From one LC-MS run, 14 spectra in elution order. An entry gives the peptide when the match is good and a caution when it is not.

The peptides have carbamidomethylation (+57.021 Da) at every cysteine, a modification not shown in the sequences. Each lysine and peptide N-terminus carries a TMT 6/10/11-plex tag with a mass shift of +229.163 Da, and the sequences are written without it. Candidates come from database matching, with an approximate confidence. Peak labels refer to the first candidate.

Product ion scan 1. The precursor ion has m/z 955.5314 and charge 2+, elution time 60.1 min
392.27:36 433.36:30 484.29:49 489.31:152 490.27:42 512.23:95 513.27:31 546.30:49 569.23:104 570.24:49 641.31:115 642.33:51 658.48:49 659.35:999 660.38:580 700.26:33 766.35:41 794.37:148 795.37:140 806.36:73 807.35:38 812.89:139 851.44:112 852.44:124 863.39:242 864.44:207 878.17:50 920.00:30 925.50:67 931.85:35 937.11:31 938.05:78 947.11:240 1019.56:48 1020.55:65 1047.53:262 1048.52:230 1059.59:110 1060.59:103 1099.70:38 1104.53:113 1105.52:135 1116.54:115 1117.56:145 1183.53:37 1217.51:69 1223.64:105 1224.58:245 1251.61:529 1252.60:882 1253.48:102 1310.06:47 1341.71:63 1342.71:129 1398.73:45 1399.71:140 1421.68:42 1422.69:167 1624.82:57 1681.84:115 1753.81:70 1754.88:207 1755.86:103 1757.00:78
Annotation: 484.29: a3, 489.31: y2, 490.27: y2+i, 512.23: b3, 513.27: b3+i, 546.30: y3, 569.23: b4, 570.24: b4+i, 641.31: y4-H2O, 659.35: y4, 766.35: a6, 794.37: b6, 806.36: y5, 807.35: y5+i, 812.89: y14^2, 851.44: b7, 863.39: y6, 1019.56: a9, 1047.53: b9, 1059.59: y8, 1104.53: b10, 1116.54: y9, 1223.64: a11, 1251.61: b11, 1341.71: y11, 1398.73: y12, 1421.68: b13
Rank 1: GPQGPQGPVGFP[+15.9949]GP[+15.9949]K
Estimated confidence: fairly high, 90%
Modifications: oxidation on P12 and oxidation on P14; Formula: C81[13C]8H138N20[15N]2O24; Explained intensity: 44%; Backbone bonds with an ion: 10 of 14; Protein match: Collagen alpha-1(XI) chain (COL11A1, P12107); Order taken from the database: P2-Q3, P5-Q6, P8-V9, P14-K15

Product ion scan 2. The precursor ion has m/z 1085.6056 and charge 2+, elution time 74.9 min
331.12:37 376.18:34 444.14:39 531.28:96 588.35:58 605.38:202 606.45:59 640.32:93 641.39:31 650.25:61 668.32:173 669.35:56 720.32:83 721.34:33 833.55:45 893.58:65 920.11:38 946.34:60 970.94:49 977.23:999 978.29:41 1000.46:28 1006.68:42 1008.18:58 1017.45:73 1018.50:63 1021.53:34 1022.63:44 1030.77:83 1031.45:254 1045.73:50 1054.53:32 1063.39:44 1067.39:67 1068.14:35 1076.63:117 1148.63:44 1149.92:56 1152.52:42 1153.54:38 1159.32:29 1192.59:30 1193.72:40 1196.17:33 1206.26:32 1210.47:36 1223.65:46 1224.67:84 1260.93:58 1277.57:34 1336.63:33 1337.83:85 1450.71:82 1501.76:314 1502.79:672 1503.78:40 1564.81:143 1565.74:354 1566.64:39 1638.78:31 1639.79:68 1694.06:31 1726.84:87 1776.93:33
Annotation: 331.12: b1, 376.18: y1, 444.14: b2, 531.28: b3, 588.35: y3-NH3, 605.38: y3, 606.45: y3+i, 640.32: a4, 650.25: b4-H2O, 668.32: b4, 669.35: b4+i, 720.32: y4, 721.34: y4+i, 833.55: y5, 893.58: b6, 1000.46: y7-NH3, 1017.45: y7, 1022.63: b7, 1076.63: p-H2O^2, 1148.63: y8, 1153.54: b8, 1224.67: b9, 1277.57: y9, 1337.83: b10, 1450.71: b11, 1502.79: y11, 1503.78: y11+i, 1565.74: b12, 1566.64: b12+i, 1639.79: y12, 1726.84: y13, 1776.93: b14-H2O
Rank 1: TLSHPQQ[+0.9840]MALLDQTK
Estimated confidence: fairly high, 90%
Modifications: deamidation on Q7; Formula: C89[13C]8H162N22[15N]2O29S; Explained intensity: 51%; Backbone bonds with an ion: 12 of 14; Protein match: Talin-1 (TLN1, Q9Y490); Order taken from the database: P5-Q6, Q13-T14

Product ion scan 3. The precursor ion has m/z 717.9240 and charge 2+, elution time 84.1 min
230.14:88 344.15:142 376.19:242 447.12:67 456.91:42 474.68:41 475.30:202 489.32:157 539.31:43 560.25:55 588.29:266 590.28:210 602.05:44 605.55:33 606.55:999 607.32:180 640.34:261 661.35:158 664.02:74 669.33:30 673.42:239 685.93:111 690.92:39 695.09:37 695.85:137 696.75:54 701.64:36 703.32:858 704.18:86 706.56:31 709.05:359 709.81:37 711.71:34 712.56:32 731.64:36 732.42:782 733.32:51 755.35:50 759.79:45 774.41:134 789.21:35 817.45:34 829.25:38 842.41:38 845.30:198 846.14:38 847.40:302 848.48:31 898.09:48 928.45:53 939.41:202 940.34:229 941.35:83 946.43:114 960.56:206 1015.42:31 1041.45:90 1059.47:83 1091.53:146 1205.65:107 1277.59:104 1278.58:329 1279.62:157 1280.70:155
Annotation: 344.15: b1, 376.19: y1, 447.12: a2, 475.30: b2, 489.32: y2, 560.25: a3, 588.29: b3, 590.28: y3, 661.35: y4, 703.32: b4, 704.18: b4+i, 709.05: p-H2O^2, 732.42: y5, 733.32: y5+i, 774.41: b5, 817.45: a6, 845.30: b6, 846.14: b6+i, 847.40: y6, 848.48: y6+i, 928.45: b7-H2O, 946.43: b7, 960.56: y7, 1041.45: b8-H2O, 1059.47: b8, 1091.53: y8
Rank 1: NMIDAATLK
Estimated confidence: high, 99%
Modifications: only the fixed ones; Formula: C57[13C]8H113N13[15N]2O18S; Explained intensity: 54%; Backbone bonds with an ion: 8 of 8; Protein match: Fibrinogen gamma chain (FGG, P02679); Order taken from the database: none

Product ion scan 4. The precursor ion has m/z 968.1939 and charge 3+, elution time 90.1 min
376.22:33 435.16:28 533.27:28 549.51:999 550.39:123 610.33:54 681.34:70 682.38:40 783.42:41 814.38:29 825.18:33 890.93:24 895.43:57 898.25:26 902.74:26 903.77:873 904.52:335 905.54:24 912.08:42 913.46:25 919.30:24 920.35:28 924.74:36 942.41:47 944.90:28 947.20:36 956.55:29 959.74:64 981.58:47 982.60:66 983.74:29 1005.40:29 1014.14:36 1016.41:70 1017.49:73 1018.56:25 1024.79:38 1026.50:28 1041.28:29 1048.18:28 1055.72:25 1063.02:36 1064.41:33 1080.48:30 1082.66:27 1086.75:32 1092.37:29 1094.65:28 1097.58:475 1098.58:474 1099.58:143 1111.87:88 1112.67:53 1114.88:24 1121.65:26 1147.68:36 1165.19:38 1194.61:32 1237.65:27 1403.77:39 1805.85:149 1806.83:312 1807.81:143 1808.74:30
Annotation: 376.22: y1, 549.51: b8^2, 610.33: y3, 681.34: y4, 682.38: y4+i, 903.77: y15^2, 982.60: b7, 983.74: b7+i, 1017.49: y17^2, 1080.48: b8-NH3, 1097.58: b8, 1111.87: b19^2, 1194.61: b9, 1237.65: y9, 1805.85: y15
Rank 1: RSPVISIDPPSSTVQQGQDASFK
Estimated confidence: fairly high, 90%
Modifications: only the fixed ones; Formula: C121[13C]8H210N32[15N]2O41; Explained intensity: 50%; Backbone bonds with an ion: 8 of 22; Protein match: Basement membrane-specific heparan sulfate proteoglycan core protein (HSPG2, P98160); Order taken from the database: R1-S6, P10-V14, Q15-D19, S21-F22

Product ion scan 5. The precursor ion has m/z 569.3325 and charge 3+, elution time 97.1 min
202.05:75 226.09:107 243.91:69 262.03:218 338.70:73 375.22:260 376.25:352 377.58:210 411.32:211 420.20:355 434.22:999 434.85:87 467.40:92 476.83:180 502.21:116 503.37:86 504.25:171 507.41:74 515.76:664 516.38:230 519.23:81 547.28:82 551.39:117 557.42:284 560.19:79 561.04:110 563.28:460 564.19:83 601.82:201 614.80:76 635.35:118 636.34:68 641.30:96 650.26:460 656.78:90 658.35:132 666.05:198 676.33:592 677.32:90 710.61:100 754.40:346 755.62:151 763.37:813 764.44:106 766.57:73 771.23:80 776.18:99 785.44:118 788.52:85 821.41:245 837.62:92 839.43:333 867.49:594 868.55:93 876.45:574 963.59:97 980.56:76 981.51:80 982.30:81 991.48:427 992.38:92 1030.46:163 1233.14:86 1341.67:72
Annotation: 338.70: y4^2, 376.25: y1, 377.58: b6^2, 420.20: y5^2, 434.22: b7^2, 476.83: y6^2, 504.25: y2, 515.76: b8^2, 563.28: p-H2O^3, 601.82: b10^2, 641.30: b5, 656.78: b11-H2O^2, 658.35: y4-H2O, 666.05: b11^2, 676.33: y4, 677.32: y4+i, 710.61: y11^2, 754.40: b6, 821.41: y5-H2O, 839.43: y5, 867.49: b7, 868.55: b7+i, 1030.46: b8
Rank 1: GPSGLLLYN[+0.9840]GQK
Estimated confidence: high, 98%
Modifications: deamidation on N9; Formula: C72[13C]8H130N16[15N]2O22; Explained intensity: 51%; Backbone bonds with an ion: 7 of 11; Protein match: Agrin (AGRN, O00468); Order taken from the database: P2-L5, N9-G10

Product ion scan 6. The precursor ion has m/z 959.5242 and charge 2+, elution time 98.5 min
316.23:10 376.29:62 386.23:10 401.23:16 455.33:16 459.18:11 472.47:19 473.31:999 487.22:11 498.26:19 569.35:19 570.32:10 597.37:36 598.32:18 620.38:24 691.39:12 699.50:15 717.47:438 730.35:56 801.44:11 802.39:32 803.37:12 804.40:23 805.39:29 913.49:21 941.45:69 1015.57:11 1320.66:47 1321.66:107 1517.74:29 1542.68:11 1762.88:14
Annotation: 376.29: y1, 401.23: b2, 498.26: b3, 597.37: b4, 598.32: b4+i, 691.39: y3, 804.40: y4, 805.39: b6-H2O, 1321.66: y8, 1517.74: y10, 1542.68: b11
Rank 1: GNPVPQ[+0.9840]QYLWEK
Estimated confidence: low, 45%
Alternative assignments: GNPVPQQ[+0.9840]YLWEK (very low, 30%)

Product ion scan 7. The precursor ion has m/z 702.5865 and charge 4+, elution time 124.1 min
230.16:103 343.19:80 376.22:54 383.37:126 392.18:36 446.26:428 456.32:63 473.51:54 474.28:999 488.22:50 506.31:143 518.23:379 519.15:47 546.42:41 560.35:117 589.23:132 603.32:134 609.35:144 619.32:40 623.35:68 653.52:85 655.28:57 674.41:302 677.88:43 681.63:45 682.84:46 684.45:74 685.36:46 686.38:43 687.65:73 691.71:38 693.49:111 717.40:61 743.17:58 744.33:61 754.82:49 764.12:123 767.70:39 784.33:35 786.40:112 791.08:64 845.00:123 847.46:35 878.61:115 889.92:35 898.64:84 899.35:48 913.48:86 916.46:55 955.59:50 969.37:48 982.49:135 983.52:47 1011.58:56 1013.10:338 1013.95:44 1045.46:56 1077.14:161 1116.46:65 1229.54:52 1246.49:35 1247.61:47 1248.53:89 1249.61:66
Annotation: 392.18: y6^2, 506.31: b2-H2O or y8^2, 518.23: y4, 519.15: y4+i, 560.35: b7^2, 609.35: y14^3, 623.35: b3, 653.52: b8^2, 655.28: y5, 717.40: b9^2, 764.12: b16^3, 786.40: b4, 791.08: b10^2, 845.00: y13^2, 878.61: b19^3, 898.64: y7 or b12^2, 913.48: y14^2, 955.59: b13^2, 982.49: b6, 983.52: b6+i, 1013.10: b14^2, 1077.14: b15^2
Rank 1: MYVYPVHWQFSELDQHPMDR
Estimated confidence: high, 99%
Modifications: only the fixed ones; Formula: C126[13C]4H184N31[15N]O34S2; Explained intensity: 39%; Backbone bonds with an ion: 12 of 19; Protein match: SPARC-like protein 1 (SPARCL1, Q14515); Order taken from the database: M1-V3, P5-V6, S11-L13, P17-D19

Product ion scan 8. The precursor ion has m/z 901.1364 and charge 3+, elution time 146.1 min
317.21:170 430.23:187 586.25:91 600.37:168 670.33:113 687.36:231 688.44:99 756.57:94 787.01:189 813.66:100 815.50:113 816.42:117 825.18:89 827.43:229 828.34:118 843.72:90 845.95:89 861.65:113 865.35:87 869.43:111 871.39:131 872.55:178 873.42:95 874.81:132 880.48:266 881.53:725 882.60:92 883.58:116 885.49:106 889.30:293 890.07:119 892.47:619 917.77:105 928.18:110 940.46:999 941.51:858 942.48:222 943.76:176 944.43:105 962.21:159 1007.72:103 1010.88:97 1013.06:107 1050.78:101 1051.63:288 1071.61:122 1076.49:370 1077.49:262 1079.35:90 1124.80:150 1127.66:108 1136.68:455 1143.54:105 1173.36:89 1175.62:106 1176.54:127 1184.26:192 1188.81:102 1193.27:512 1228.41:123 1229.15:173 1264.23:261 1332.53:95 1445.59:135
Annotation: 317.21: y3, 430.23: y4, 600.37: y6, 670.33: y7-NH3, 687.36: y7, 688.44: y7+i, 813.66: b13^2, 815.50: y8, 827.43: b5, 828.34: b5+i, 872.55: y17-H2O^2, 881.53: y17^2, 940.46: b6, 944.43: b15^2 or y9-H2O, 1051.63: b17^2, 1076.49: y10, 1077.49: y10+i, 1127.66: b19-H2O^2, 1136.68: b19^2, 1143.54: y22^2, 1175.62: y11, 1184.26: b20-H2O^2, 1193.27: b20^2, 1264.23: b22^2
Rank 1: WNPEALPSN[+0.9840]TGEVNFQSGIIAAR
Estimated confidence: low, 50%
Alternative assignments: WNPEALPSNTGEVN[+0.9840]FQSGIIAAR (very low, 35%)
Protein match: Glycogen debranching enzyme (AGL, P35573)

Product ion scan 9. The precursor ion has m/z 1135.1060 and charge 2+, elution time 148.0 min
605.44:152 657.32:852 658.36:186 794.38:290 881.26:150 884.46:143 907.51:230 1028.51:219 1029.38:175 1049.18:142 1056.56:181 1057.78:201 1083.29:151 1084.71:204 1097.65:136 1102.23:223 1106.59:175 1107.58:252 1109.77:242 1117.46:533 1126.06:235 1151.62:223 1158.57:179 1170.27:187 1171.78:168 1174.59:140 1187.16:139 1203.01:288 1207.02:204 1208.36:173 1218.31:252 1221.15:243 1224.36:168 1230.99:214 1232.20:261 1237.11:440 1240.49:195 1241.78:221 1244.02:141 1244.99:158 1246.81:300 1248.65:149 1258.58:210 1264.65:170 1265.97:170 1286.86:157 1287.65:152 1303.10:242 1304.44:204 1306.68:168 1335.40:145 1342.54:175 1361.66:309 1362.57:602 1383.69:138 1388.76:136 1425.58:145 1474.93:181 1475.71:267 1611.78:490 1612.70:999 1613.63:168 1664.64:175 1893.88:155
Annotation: 605.44: y4, 657.32: b4, 658.36: b4+i, 794.38: b5, 907.51: b6, 1028.51: y7, 1029.38: y7+i, 1240.49: b9, 1361.66: y10, 1611.78: y12, 1893.88: y15-NH3
Rank 1: QLADHLGFEFFEASAK as its M+1 isotope
Estimated confidence: fairly high, 85%
Modifications: only the fixed ones; Formula: C100[13C]8H160N22[15N]2O29; Explained intensity: 22%; Backbone bonds with an ion: 5 of 15; Protein match: Ras-related protein Rab-3A (RAB3A, P20336); Order taken from the database: Q1-D4, G7-E9, F10-E12, A13-K16

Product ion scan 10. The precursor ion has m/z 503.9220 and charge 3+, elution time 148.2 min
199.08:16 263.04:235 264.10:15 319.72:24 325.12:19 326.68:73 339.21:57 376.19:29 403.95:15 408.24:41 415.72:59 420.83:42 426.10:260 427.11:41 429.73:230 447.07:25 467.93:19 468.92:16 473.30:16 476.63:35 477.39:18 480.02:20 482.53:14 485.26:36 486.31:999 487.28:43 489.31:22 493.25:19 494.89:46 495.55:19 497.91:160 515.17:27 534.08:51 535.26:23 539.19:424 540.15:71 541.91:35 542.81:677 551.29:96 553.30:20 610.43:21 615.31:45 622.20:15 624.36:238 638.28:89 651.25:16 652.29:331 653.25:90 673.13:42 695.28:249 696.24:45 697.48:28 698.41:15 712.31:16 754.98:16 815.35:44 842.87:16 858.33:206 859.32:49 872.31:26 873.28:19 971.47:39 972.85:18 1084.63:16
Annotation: 263.04: y2, 339.21: b5-H2O^2, 376.19: a2, 420.83: b6-H2O^2, 426.10: y3, 427.11: y3+i, 429.73: b6^2, 486.31: b7^2, 497.91: p-H2O^3, 539.19: y4, 540.15: y4+i, 542.81: b8^2, 551.29: b3, 615.31: b9-H2O^2, 624.36: b9^2, 638.28: b4, 652.29: y5, 653.25: y5+i, 695.28: b5, 696.24: b5+i, 815.35: y6, 858.33: b6, 859.32: b6+i, 872.31: y7, 971.47: b7
Rank 1: SSFSGYLLYPM[+15.9949]
Estimated confidence: medium, 75%
Alternative assignments: SSFSGYLLYP[+15.9949]M (very low, 20%)
Protein match: Collagen alpha-1(VIII) chain (COL8A1, P27658)

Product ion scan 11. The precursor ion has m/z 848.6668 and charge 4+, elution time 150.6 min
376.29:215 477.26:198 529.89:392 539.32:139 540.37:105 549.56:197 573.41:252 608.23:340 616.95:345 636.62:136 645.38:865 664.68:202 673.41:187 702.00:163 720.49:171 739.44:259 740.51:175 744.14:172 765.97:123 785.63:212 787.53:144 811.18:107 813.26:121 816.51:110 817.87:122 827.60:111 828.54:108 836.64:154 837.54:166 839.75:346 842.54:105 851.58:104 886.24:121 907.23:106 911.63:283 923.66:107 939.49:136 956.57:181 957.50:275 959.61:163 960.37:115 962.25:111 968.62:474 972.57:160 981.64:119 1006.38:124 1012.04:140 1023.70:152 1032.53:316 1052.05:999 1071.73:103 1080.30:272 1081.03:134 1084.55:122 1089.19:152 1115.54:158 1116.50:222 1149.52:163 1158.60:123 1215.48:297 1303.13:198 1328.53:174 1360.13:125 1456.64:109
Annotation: 376.29: y1, 477.26: y2, 529.89: y7^2, 573.41: y8^2, 608.23: y14^3 or b8^2, 616.95: y9^2, 645.38: y10^2, 673.41: y4, 702.00: y11^2, 765.97: y12^2, 787.53: y5, 842.54: b12-H2O^2, 851.58: b12^2, 911.63: y14^2, 968.62: y15^2, 1012.04: y24^3, 1032.53: y16^2, 1052.05: b15^2, 1089.19: y17^2, 1116.50: b7, 1158.60: b18-H2O^2, 1215.48: b8, 1303.13: b20^2, 1328.53: b9, 1360.13: b21^2, 1456.64: b10
Rank 1: EGYCFTEVLQNMCQIGSSN[+0.9840]RNPVTK
Estimated confidence: medium, 80%
Alternative assignments: EGYCFTEVLQNMCQIGSSNRN[+0.9840]PVTK (very low, 10%)
Protein match: Fibrillin-1 (FBN1, P35555)

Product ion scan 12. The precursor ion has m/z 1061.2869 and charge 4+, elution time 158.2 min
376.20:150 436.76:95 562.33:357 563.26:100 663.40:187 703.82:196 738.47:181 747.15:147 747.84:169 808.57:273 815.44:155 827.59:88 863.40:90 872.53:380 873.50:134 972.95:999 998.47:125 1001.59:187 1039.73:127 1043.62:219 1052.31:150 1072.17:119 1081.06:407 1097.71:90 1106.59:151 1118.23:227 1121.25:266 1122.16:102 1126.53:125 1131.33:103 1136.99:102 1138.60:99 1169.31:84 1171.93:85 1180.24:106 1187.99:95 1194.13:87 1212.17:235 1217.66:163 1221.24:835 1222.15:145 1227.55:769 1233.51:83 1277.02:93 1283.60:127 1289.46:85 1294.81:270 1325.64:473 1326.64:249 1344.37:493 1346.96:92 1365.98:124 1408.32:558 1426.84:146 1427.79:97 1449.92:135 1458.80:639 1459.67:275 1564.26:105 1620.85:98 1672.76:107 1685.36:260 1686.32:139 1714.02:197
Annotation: 376.20: y1, 436.76: y7^2, 562.33: y3, 563.26: y3+i, 663.40: y11^2 or a5, 703.82: b11^2, 815.44: y6, 827.59: y14^2, 872.53: y7, 873.50: y7+i, 1001.59: y8, 1097.71: y9-NH3, 1121.25: b19^2, 1171.93: b20^2, 1212.17: b21-H2O^2, 1221.24: b21^2, 1294.81: b22^2, 1325.64: y11, 1326.64: y11+i, 1344.37: b23^2, 1408.32: b24^2, 1426.84: y12, 1427.79: y12+i, 1458.80: b25^2, 1564.26: b27^2, 1620.85: b28^2, 1685.36: b29^2, 1714.02: b30^2
Rank 1: GSETSHCFTGLSPDTDYGVTVFVQTPNLEGPGVSVK as its M+1 isotope
Estimated confidence: fairly high, 90%
Modifications: only the fixed ones; Formula: C181[13C]8H292N44[15N]2O62S; Explained intensity: 52%; Backbone bonds with an ion: 14 of 35; Protein match: Collagen alpha-1(XII) chain (COL12A1, Q99715); Order taken from the database: G1-L11, S12-V19, P26-N27, P31-V33, S34-V35

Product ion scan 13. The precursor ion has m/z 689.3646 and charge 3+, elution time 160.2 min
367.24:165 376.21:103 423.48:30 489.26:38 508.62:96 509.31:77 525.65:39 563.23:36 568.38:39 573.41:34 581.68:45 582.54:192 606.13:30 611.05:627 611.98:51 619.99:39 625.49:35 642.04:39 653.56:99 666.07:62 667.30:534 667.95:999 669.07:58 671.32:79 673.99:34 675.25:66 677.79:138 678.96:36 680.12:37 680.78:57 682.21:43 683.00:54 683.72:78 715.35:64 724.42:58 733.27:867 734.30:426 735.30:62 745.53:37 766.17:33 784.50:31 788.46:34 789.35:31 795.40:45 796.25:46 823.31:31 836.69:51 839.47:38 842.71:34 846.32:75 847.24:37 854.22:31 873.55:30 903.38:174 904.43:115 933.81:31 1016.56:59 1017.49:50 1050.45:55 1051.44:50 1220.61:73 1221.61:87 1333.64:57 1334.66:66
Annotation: -
Rank 1: no reliable match

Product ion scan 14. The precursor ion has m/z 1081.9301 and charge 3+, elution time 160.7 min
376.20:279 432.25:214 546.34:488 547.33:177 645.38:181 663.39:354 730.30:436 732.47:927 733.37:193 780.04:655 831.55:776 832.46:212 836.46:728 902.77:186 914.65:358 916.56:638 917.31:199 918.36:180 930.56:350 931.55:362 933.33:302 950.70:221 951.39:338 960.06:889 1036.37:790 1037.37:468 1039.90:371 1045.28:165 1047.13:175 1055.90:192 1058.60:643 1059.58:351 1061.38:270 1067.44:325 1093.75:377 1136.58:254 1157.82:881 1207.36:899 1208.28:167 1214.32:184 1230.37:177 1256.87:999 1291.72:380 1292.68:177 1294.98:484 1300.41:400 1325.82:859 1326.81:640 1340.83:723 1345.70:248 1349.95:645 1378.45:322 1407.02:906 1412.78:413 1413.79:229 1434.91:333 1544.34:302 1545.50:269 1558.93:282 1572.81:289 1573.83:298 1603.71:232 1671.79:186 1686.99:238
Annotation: 376.20: y1, 432.25: b2, 546.34: y3, 547.33: y3+i, 645.38: y4, 663.39: y11^2, 730.30: b11^2, 732.47: y5, 733.37: y5+i, 780.04: b12^2, 831.55: y6, 832.46: y6+i, 836.46: b13^2, 916.56: b14^2, 930.56: y7, 950.70: y16^2, 960.06: b15^2, 1055.90: y18^2, 1058.60: y8, 1059.58: y8+i, 1093.75: b18^2, 1157.82: b19^2, 1207.36: b20^2, 1214.32: y21^2, 1256.87: b21^2, 1300.41: b22^2, 1325.82: y11, 1326.81: y11+i, 1340.83: b23-H2O^2, 1349.95: b23^2, 1378.45: b24^2, 1407.02: y24^2, 1412.78: y12, 1413.79: y12+i, 1434.91: b25^2, 1572.81: y13, 1573.83: y13+i, 1671.79: b13
Rank 1: SDTQRDTTPLN[+0.9840]VLCSPGIQVVSVGIK
Estimated confidence: low, 55%
Alternative assignments: SDTQ[+0.9840]RDTTPLNVLCSPGIQVVSVGIK (very low, 25%); SDTQR[+0.9840]DTTPLNVLCSPGIQVVSVGIK (very low, 15%)
Protein match: Collagen alpha-1(VI) chain (COL6A1, P12109)

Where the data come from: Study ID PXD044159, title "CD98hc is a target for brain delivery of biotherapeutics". Sample species: Homo sapiens. The study engineers an Fc-based transport vehicle binding CD98hc (SLC3A2) to carry antibodies across the blood-brain barrier, and characterises its kinetics and biodistribution in knock-in mice and cynomolgus monkeys. These runs are TMT-multiplexed proteomics of isolated brain vessels (capillaries), likely used to profile membrane transporter targets such as CD98hc at the blood-brain barrier. The runs are two TMT sets, each split into 8 high-pH fractions. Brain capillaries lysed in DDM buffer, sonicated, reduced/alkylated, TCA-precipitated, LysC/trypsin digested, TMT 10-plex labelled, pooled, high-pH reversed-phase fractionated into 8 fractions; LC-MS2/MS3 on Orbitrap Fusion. Protease used: trypsin. Fragmentation: CID; instrument: Orbitrap Fusion. Fragments were measured at unit resolution, so match them within 0.5 m/z.